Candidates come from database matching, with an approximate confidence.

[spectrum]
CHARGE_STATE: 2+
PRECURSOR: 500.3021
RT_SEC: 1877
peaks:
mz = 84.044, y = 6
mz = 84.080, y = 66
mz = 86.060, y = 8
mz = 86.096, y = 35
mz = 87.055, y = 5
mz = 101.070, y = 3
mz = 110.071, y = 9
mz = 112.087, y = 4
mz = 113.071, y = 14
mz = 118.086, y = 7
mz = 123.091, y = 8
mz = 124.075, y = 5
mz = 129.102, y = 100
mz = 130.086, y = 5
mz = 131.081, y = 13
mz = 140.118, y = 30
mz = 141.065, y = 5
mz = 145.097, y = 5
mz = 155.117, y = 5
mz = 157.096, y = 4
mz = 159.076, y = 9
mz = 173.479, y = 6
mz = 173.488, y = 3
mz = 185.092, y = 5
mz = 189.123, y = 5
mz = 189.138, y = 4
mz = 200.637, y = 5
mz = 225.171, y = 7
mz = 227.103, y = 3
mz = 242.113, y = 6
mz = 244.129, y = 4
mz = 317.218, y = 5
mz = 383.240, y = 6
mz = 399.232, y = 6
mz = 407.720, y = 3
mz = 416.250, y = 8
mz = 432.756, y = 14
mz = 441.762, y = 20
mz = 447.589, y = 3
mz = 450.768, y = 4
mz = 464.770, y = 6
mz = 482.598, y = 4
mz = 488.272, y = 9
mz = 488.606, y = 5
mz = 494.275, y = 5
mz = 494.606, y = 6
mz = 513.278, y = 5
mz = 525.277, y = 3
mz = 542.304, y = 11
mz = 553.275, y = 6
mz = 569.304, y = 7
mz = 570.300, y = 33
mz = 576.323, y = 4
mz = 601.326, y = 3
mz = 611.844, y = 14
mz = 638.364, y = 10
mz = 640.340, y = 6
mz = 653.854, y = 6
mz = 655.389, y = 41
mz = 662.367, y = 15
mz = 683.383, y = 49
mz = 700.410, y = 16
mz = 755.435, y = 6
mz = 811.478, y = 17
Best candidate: RLENGIKAV, probability 0.99
Theoretical neutral mass: 998.5873 Da
Precursor mass error: +2.4 ppm
Share of listed intensity explained: 44%
Species: Homo sapiens
Order taken from the database: R1-E3
Matched peaks:
Imm-E-H2O 84.044
Imm-K-NH3 84.080
Imm-L/I 86.096
Imm-N 87.055
Imm-R-NH3 112.087
y(1) 118.086
y(2) 189.123
y(3) 317.218
b(3) 399.232
b(8)-H2O 2+ 432.756
b(8) 2+ 441.762
b(4) 513.278
a(5) 542.304
b(5)-NH3 553.275
b(5) 570.300
a(6) 655.389
b(6) 683.383
b(7) 811.478

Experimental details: Organism(s): Homo sapiens. Experimental condition: run type: fraction series; strain: SK-N-MC expressing HLA-A*02:01; material: cells; health: Ewing sarcoma; treatment: interferon gamma; dose: 100 IU/mL; time: 24 h; extract: HLA class I peptides (bb7.2 immunoprecipitation); fraction: 3. The workflow contained no protease digestion step. Acquired on Orbitrap Fusion with HCD.